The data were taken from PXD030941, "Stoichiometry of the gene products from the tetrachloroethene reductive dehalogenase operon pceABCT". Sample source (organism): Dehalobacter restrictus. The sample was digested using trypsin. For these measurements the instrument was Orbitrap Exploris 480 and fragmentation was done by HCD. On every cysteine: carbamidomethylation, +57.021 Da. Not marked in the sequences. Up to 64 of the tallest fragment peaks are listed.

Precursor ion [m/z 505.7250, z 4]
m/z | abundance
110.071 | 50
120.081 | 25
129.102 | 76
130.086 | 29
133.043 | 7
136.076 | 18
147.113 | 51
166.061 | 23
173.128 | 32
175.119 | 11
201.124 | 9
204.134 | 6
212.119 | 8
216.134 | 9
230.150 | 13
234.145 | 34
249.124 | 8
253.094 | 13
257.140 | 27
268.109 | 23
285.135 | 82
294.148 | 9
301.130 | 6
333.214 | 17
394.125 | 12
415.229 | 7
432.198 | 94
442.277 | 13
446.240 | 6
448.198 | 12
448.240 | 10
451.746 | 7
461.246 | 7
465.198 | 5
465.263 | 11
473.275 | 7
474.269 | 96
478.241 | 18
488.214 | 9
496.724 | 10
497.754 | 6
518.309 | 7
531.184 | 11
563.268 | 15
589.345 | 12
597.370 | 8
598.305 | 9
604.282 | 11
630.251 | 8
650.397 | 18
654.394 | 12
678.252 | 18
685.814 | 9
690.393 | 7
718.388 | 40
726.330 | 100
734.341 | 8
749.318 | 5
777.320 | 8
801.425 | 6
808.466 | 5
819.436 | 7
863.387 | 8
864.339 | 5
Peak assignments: {"175.119": "y(1)", "461.246": "y(4)", "598.305": "y(5)", "604.282": "y(10)^2", "685.814": "y(11)^2", "201.124": "b(2)", "173.128": "a(2)", "110.071": "H immonium", "133.043": "C(cam) immonium", "136.076": "Y immonium"}
Shortlist: {"SLMSACYTEQNHHGQTR": 0.90}
Mods: only the fixed ones | Molecular formula: C81H126N28O29S2 | Calculated mass: 2018.8687 Da | Precursor error: +1.1 ppm | Share of listed intensity explained: 13% | Cleavages seen: 6 of 16 | Neutral mass: 2018.871 Da
Likely co-fragmented peptide: FHYDDVSK, charge 2, m/z 505.73; its peaks: y(1) 147.113, y(2) 234.145, b(2) 285.135, y(3) 333.214, b(3) 448.198, y(4) 448.240, y(5) 563.268, b(5) 678.252, y(6) 726.330, b(6) 777.320, y(7) 863.387